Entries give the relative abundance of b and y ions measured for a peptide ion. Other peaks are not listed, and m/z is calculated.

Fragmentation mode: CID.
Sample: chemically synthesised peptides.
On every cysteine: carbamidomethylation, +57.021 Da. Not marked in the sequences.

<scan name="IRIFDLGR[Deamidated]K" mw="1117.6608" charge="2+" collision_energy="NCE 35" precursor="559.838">
<masses>270.192 304.198 361.219 383.277 408.242 425.245 474.303 486.785 503.296 530.345 589.330 645.372 758.456 815.477 849.483 972.562</masses>
<heights>50 10 769 20 20 20 999 30 30 90 20 919 160 220 40 130</heights>
<ion>"b2" "y2" "y3" "b3" "b7++" "y7++" "y4" "b8++" "y8++" "b4" "y5" "b5" "b6" "b7" "y7" "b8"</ion>
</scan>

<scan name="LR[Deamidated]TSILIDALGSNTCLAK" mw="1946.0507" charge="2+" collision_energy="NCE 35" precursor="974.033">
<masses>331.234 372.224 491.265 572.340 592.312 678.380 685.424 706.355 793.387 798.508 838.948 850.409 865.461 900.980 913.535 917.491 963.493 984.572 1034.530 1097.656 1149.557 1154.678 1241.710 1262.641 1355.753 1375.725 1456.801 1488.809 1575.841 1616.831 1676.889 1729.915 1800.952</masses>
<heights>20 20 50 30 60 10 30 130 330 70 20 999 10 20 80 30 210 40 190 160 629 110 50 340 30 400 40 40 60 20 120 60 50</heights>
<ion>"y3" "b3" "y4" "b5" "y5" "b13++" "b6" "y6" "y7" "b7" "y16++" "y8" "b16++" "b17++" "b8" "y17++" "y9" "b9" "y10" "b10" "y11" "b11" "b12" "y12" "b13" "y13" "b14" "y14" "y15" "b15" "y16" "b16" "b17"</ion>
</scan>

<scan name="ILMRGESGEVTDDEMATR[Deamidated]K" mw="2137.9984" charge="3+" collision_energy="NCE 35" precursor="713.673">
<masses>227.175 304.198 405.246 422.721 426.200 476.283 483.713 487.242 514.317 534.237 536.776 571.338 583.772 587.300 607.323 644.814 648.293 676.804 700.381 702.327 720.320 736.366 766.849 784.841 787.413 813.352 832.369 844.435 851.393 867.887 891.402 918.411 956.922 966.420 973.477 996.954 1013.464 1067.467 1072.546 1166.536 1173.593 1288.620 1403.647</masses>
<heights>20 90 330 20 20 310 20 340 40 150 539 20 190 649 280 539 20 40 90 999 20 130 629 10 30 10 420 60 220 739 20 340 130 410 410 380 10 340 340 30 50 20 10</heights>
<ion>"b2" "y2" "y3" "b8++" "y7++" "y4" "y8++" "b9++" "b4" "y9++" "b10++" "b5" "y10++" "b11++" "y5" "b12++" "y11++" "y12++" "b6" "b13++" "y13++" "y6" "b14++" "y14++" "b7" "y15++" "b15++" "b8" "y7" "b16++" "y16++" "b17++" "y17++" "y8" "b9" "b18++" "y18++" "y9" "b10" "y10" "b11" "b12" "b13"</ion>
</scan>

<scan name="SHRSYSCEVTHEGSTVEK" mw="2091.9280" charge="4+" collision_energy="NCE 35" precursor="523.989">
<masses>191.103 211.103 225.098 234.619 240.114 276.155 293.457 316.151 329.830 336.471 359.667 362.852 369.494 375.224 381.199 403.177 405.867 439.682 443.717 448.863 459.210 468.231 476.271 488.221 491.877 494.241 504.204 510.885 539.895 542.575 543.775 553.738 563.304 571.586 573.578 604.262 606.601 608.296 620.325 623.620 631.295 649.615 669.306 672.791 688.312 718.327 731.828 737.312 749.368 765.823 809.339 813.359 856.875 859.863 878.357 886.427 909.397 987.474 1007.400 1106.468 1207.516</masses>
<heights>30 10 200 40 90 130 60 130 20 30 230 20 20 90 40 60 20 749 470 420 200 90 130 210 899 260 789 929 100 20 270 370 100 50 40 320 60 370 849 999 150 140 220 310 430 50 340 80 569 70 100 70 60 160 30 100 230 40 30 20 20</heights>
<ion>"b3++" "b5+++" "b2" "b4++" "b6+++" "y2" "b7+++" "b5++" "y9+++" "b8+++" "b6++" "y10+++" "b9+++" "y3" "b3" "b10+++" "y11+++" "b7++" "y8++" "b11+++" "y12+++" "b4" "y4" "y13+++" "b12+++" "y9++" "b8++" "b13+++" "b14+++" "y14+++" "y10++" "b9++" "y5" "y15+++" "b15+++" "b10++" "b16+++" "y11++" "y6" "y16+++" "b5" "b17+++" "y17+++" "b11++" "y12++" "b6" "y13++" "b12++" "y7" "b13++" "b14++" "y14++" "y15++" "b15++" "b7" "y8" "b16++" "y9" "b8" "b9" "b10"</ion>
</scan>

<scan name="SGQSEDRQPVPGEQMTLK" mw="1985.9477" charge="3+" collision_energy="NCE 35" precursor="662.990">
<masses>444.694 452.234 493.220 542.755 550.294 620.344 749.888 760.322 806.408 814.409 857.925 888.381 903.460 1084.502 1099.582</masses>
<heights>20 300 70 999 30 10 30 10 20 20 50 50 879 110 10</heights>
<ion>"b8++" "y8++" "b9++" "b10++" "y10++" "y5" "y13++" "b7" "y7" "y14++" "y15++" "b8" "y8" "b10" "y10"</ion>
</scan>

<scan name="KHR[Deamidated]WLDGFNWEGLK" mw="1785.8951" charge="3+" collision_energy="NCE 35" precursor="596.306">
<masses>212.127 260.197 266.161 305.166 317.218 361.708 373.695 419.222 423.246 446.261 447.229 447.733 475.740 521.267 533.254 578.288 589.796 609.326 632.340 671.328 682.835 722.410 735.849 746.383 761.378 764.360 820.902 829.907 837.437 893.452 894.458 950.473 1041.526 1065.500 1178.584</masses>
<heights>30 40 70 50 310 130 150 500 190 190 140 140 140 390 180 999 300 100 450 60 589 180 220 829 170 140 390 539 130 110 150 519 70 450 40</heights>
<ion>"b3++" "y2" "b2" "b4++" "y3" "b5++" "y6++" "b6++" "b3" "y4" "y7++" "b7++" "y8++" "b8++" "y9++" "b9++" "y10++" "b4" "y5" "b10++" "y11++" "b5" "b11++" "y6" "y12++" "b12++" "b13++" "y13++" "b6" "y7" "b7" "y8" "b8" "y9" "y10"</ion>
</scan>

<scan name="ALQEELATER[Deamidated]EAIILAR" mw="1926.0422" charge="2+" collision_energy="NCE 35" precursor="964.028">
<masses>313.187 359.240 442.230 472.324 536.311 571.272 571.788 585.408 586.835 656.445 684.356 728.370 743.417 755.393 784.912 785.488 841.454 856.441 871.968 942.573 985.484 1071.616 1142.569 1172.663 1243.700 1271.611 1342.649 1356.785 1455.733 1485.827 1568.817 1614.870 1681.901 1752.938</masses>
<heights>10 360 20 789 20 80 20 290 70 280 190 20 10 250 10 290 10 140 60 999 150 270 40 549 420 130 190 150 569 50 400 30 130 90</heights>
<ion>"b3" "y3" "b4" "y4" "y9++" "b5" "b10++" "y5" "y10++" "y6" "b6" "b13++" "y13++" "b7" "b14++" "y7" "b15++" "b8" "y15++" "y8" "b9" "y9" "b10" "y10" "y11" "b11" "b12" "y12" "b13" "y13" "b14" "y14" "b15" "b16"</ion>
</scan>

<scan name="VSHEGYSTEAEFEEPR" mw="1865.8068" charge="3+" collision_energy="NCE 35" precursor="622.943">
<masses>201.111 272.172 339.166 401.214 403.688 431.190 439.206 453.209 495.712 503.727 510.231 530.257 531.230 554.251 595.752 597.767 669.286 673.294 677.325 679.299 707.810 733.807 760.326 772.331 798.328 806.368 840.860 846.855 861.374 877.405 990.416 1006.448 1061.453 1190.496</masses>
<heights>30 430 130 390 30 30 130 20 240 30 30 769 579 70 749 70 509 90 999 60 10 509 40 10 569 450 20 30 70 290 160 30 110 110</heights>
<ion>"y3++" "y2" "y5++" "y3" "y6++" "b8++" "y7++" "b4" "b9++" "y8++" "b5" "y4" "b10++" "y9++" "b11++" "y10++" "b12++" "b6" "y5" "y11++" "y12++" "b13++" "b7" "y13++" "b14++" "y6" "y14++" "b15++" "b8" "y7" "b9" "y8" "b10" "b11"</ion>
</scan>

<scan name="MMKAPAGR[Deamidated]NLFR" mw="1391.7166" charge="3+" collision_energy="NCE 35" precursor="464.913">
<masses>175.119 263.088 275.161 280.140 315.659 322.187 344.169 353.703 382.214 391.183 422.712 435.271 479.733 501.778 536.276 549.314 565.825 609.810 630.310 631.345 687.332 763.421</masses>
<heights>30 150 60 30 50 230 20 30 40 30 210 140 50 90 100 519 999 100 70 679 30 30</heights>
<ion>"y1" "b2" "y4++" "b5++" "b6++" "y2" "b7++" "y5++" "y6++" "b3" "b8++" "y3" "b9++" "y9++" "b10++" "y4" "y10++" "b11++" "b6" "y11++" "b7" "y6"</ion>
</scan>

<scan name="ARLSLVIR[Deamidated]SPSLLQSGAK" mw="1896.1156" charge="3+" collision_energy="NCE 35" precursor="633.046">
<masses>214.634 228.146 271.176 275.171 320.711 341.230 358.719 362.203 377.253 428.262 450.761 455.795 490.262 494.277 499.311 541.346 547.838 572.820 591.354 603.346 640.414 647.896 678.896 704.438 716.430 735.438 753.498 768.467 778.954 803.462 811.983 835.496 840.494 876.012 900.515 910.583 987.547 997.615 1144.632</masses>
<heights>20 40 110 30 20 20 10 100 200 10 999 260 390 440 579 80 20 270 60 230 480 20 50 100 80 20 460 100 30 130 100 30 50 180 769 200 659 290 40</heights>
<ion>"b4++" "b2" "b5++" "y3" "b6++" "b3" "y7++" "y4" "b7++" "b4" "y9++" "b8++" "y5" "y10++" "b9++" "b5" "b10++" "y11++" "b11++" "y6" "b6" "b12++" "y13++" "b13++" "y7" "y14++" "b7" "b14++" "y15++" "y8" "b15++" "y16++" "b16++" "b17++" "y9" "b8" "y10" "b9" "y11"</ion>
</scan>